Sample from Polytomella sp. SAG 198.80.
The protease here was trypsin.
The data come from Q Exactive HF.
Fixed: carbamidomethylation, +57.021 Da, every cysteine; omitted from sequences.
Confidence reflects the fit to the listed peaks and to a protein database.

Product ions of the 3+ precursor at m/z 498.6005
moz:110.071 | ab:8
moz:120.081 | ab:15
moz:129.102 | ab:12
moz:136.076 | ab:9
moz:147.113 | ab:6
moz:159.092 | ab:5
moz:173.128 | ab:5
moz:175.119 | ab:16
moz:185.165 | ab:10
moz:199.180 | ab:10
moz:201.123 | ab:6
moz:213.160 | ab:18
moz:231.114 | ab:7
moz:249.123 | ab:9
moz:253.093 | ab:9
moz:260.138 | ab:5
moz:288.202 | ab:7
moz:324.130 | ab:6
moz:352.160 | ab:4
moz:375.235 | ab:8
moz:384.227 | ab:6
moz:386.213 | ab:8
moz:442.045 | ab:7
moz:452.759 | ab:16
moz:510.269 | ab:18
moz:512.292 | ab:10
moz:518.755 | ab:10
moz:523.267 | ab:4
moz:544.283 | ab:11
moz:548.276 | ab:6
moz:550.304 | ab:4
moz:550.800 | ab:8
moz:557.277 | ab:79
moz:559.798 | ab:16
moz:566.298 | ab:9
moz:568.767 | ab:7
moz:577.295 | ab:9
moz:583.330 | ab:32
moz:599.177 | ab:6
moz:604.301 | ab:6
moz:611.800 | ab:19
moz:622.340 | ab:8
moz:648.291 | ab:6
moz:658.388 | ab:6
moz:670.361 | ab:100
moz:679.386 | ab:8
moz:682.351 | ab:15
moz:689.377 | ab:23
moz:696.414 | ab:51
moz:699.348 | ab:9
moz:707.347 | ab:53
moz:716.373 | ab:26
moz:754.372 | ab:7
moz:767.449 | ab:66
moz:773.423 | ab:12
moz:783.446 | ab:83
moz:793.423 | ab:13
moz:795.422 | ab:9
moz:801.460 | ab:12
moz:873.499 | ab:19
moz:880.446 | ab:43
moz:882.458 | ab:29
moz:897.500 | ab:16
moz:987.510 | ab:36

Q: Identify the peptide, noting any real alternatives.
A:
1. EFVVDHALAHSLR (prob. 99%)

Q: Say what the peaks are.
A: 175.119 (y1); 288.202 (y2); 375.235 (y3); 512.292 (y4); 583.330 (y5); 696.414 (y6); 767.449 (y7); 384.227 (y7(2+)); 452.759 (y8(2+)); 510.269 (y9(2+)); 559.798 (y10(2+)); 566.298 (y5-NH3); 679.386 (y6-NH3); 550.800 (y10-H2O(2+)); 249.123 (a2); 324.130 (internal-DHA); 352.160 (internal-VDH); 110.071 (imm. H); 120.081 (imm. F)
Likely interfering peptide: VLILGGGPNR, 2+, precursor 498.30. Ions: 213.160 (b2); 386.213 (y3); 557.277 (y6); 670.361 (y7); 783.446 (y8)